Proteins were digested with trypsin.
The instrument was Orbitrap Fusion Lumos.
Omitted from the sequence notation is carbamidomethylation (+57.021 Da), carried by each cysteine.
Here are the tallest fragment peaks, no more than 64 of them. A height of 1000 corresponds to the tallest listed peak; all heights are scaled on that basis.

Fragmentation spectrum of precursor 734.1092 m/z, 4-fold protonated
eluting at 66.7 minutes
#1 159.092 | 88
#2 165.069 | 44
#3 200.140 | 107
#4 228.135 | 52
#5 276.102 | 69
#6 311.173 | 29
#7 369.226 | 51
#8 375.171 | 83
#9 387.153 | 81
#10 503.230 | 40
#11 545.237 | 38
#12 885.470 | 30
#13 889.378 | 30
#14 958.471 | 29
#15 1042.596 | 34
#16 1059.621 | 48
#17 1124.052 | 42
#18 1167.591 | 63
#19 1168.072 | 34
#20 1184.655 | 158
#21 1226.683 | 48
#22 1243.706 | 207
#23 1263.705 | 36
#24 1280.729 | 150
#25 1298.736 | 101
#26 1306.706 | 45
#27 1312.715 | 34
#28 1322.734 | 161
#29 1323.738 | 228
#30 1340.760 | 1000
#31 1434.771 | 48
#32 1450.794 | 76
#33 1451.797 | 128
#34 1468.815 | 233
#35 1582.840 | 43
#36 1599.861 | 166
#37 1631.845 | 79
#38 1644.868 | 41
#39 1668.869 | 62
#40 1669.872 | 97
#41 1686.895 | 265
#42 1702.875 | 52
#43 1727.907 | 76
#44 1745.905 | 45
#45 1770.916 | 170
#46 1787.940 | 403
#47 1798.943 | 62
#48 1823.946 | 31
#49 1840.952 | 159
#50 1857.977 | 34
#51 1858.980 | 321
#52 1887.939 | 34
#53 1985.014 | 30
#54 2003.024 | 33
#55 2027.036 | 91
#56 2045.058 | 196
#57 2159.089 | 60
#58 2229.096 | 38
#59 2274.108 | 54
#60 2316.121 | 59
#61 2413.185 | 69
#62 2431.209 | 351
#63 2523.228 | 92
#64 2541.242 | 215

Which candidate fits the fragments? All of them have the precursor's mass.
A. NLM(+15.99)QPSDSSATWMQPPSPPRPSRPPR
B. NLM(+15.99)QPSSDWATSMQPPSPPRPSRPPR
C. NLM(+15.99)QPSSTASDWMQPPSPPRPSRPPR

Which one? B, NLM(+15.99)QPSSDWATSMQPPSPPRPSRPPR.

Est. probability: 99%
Annotation: 159.092 (imm W) | 200.140 (a2) | 228.135 (b2) | 276.102 (int M(+15.99)Q) | 311.173 (b3-CH4SO) | 369.226 (y3) | 375.171 (b3) | 387.153 (int PSSD) | 503.230 (b4) | 885.470 (y16-H2O++) | 889.378 (b8) | 1042.596 (y9-NH3) | 1059.621 (y9) | 1124.052 (y20++) | 1226.683 (y11-NH3) | 1243.706 (y11) | 1323.738 (y12-NH3) | 1340.760 (y12) | 1451.797 (y13-NH3) | 1468.815 (y13) | 1582.840 (y14-NH3) | 1599.861 (y14) | 1668.869 (y15-H2O) | 1669.872 (y15-NH3) | 1686.895 (y15) | 1770.916 (y16-NH3) | 1787.940 (y16) | 1840.952 (y17-H2O) | 1858.980 (y17) | 2027.036 (y18-H2O) | 2045.058 (y18) | 2229.096 (y20-H2O) | 2316.121 (y21-H2O) | 2413.185 (y22-H2O) | 2431.209 (y22) | 2541.242 (y23-H2O)